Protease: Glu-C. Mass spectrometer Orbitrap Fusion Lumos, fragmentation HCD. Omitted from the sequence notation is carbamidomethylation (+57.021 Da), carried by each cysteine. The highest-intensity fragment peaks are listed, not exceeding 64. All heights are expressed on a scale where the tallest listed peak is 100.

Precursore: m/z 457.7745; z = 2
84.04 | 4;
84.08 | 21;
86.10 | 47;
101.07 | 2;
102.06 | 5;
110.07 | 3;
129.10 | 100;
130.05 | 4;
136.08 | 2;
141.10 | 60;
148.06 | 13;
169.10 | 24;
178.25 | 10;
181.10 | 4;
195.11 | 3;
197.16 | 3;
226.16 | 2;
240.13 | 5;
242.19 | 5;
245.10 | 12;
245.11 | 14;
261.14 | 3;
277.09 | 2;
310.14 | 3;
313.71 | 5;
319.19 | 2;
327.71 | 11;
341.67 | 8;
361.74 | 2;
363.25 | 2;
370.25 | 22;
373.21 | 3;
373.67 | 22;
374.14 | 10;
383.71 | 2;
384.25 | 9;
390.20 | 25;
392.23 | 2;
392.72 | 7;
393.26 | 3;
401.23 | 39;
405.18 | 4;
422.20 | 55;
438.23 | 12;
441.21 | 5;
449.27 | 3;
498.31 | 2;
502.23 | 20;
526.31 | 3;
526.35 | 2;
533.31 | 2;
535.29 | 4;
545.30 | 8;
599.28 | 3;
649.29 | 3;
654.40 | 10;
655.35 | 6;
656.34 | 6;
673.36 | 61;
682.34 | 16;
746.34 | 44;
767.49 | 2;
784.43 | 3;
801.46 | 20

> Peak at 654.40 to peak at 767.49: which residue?
Gap of 113.09 observed, consistent with residue mass 113.08 for leucine or isoleucine (L/I).

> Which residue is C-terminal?
Glutamate [E].

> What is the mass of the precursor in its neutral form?
A neutral mass of 913.534 Da follows from (m/z − 1.00728) × 2.

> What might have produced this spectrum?
IKQRQIE, near certain, 99%

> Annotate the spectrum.
y1 +E at 148.06, y2 +I at 261.14, y4 +RQ at 545.30, y5 +Q at 673.36, y6 +K at 801.46, y6 2+ at 401.23, b2 +IK at 242.19, b4 +QR at 526.35, b5 +Q at 654.40, b5 2+ at 327.71, b6 +I at 767.49, b6 2+ at 384.25, y1-H2O at 130.05, y5-H2O at 655.35, y5-NH3 at 656.34, y6-NH3 at 784.43, y6-H2O 2+ at 392.23, y6-NH3 2+ at 392.72, b5-NH3 2+ at 319.19, internal QRQI at 526.31, Imm-E-H2O at 84.04, Imm-K-NH3 at 84.08, Imm-L/I at 86.10, Imm-Q at 101.07, Imm-E at 102.06

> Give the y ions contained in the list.
y1, y2, y4, y5 and y6.